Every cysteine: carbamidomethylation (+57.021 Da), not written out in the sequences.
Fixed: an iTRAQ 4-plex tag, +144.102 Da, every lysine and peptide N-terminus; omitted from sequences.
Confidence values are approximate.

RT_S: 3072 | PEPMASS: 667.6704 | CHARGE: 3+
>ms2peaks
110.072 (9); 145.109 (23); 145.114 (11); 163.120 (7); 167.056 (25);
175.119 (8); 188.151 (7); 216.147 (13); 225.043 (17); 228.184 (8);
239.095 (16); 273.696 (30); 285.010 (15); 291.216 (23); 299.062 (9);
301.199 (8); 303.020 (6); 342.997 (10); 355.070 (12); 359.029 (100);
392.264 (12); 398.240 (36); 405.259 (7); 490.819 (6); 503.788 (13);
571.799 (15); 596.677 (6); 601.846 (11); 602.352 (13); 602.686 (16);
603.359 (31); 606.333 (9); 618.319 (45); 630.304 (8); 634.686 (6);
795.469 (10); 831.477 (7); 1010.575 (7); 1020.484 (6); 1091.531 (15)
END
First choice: ASHKT[Phospho]PNIT[Phospho]PNTK
Match probability: 90%
Runners-up: AS[Phospho]HKTPNIT[Phospho]PNTK, 5%
These differ only in where the modification sits.
Molecular formula: C72[13C]9H139N22[15N]3O29P2; Monoisotopic mass: 1999.9859 Da; Bonds covered: 4 of 12; Observed mass: 1999.989 Da; Order taken from the database: S2-T9, P10-N11
Assigned peaks for the leading candidate: immonium H at 110.072 | whole tag at 145.109 | a1 at 188.151 | b1 at 216.147 | y1 at 291.216 | y2 at 392.264 | b5-H3PO4^2 at 398.240 | b7-H3PO4^2 at 503.788 | y4 at 603.359 | b5-H3PO4 at 795.469 | y8-H3PO4 at 1010.575 | y8-NH3 at 1091.531

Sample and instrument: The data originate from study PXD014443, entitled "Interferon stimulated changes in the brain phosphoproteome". Derived from Mus musculus. Sample details: material: primary astrocytes; extract: singly phosphorylated peptides; fraction: 2. Enzymatic digestion was performed using trypsin. Spectra were acquired on Q Exactive.